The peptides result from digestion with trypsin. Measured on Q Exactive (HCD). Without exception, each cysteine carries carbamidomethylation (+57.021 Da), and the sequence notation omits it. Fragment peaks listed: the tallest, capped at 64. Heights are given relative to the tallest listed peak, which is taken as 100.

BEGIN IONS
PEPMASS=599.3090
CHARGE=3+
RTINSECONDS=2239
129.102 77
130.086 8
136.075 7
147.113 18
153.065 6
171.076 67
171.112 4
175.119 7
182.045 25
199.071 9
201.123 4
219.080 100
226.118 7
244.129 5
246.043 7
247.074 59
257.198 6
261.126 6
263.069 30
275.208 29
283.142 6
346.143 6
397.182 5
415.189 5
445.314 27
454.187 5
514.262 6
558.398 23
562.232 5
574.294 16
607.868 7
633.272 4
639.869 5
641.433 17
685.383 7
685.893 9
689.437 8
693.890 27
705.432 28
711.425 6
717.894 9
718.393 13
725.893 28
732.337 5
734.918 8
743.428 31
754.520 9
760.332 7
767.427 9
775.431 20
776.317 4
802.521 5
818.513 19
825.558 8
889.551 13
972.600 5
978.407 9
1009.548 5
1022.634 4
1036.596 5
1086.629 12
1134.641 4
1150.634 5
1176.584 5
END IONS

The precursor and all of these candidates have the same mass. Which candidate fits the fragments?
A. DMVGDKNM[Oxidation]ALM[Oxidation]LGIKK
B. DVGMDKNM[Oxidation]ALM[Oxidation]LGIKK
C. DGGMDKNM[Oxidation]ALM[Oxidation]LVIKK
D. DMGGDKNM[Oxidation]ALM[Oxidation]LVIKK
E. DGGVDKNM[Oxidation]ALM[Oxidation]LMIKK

Best fit: A
Matched ions (b and y): 17 for A, 13 for B, 3 for C, 5 for D and 2 for E.

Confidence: very high, 99%
Peak identities: a2 (219.08) | y1-H2O (129.10) | b2 (247.07) | y14-CH4SO++ (743.43) | y2 (275.21) | y13++ (725.89) | y6 (705.43) | y4 (445.31) | y13-CH4SO++ (693.89) | y5 (558.40) | y14++ (775.43) | y7 (818.51) | y1 (147.11) | y6-CH4SO (641.43) | y8 (889.55) | y10-CH4SO (1086.63) | y7-CH4SO (754.52) | b9 (978.41) | y1-NH3 (130.09) | y8-CH4SO (825.56) | b7 (760.33) | y11-CH4SO++ (607.87) | y2-H2O (257.20) | b3 (346.14) | int(LM[Oxidation]) (261.13) | b8++ (454.19) | a7 (732.34) | y10 (1150.63) | y9 (1036.60) | y11++ (639.87) | int(DK) (244.13) | int(LG) (171.11)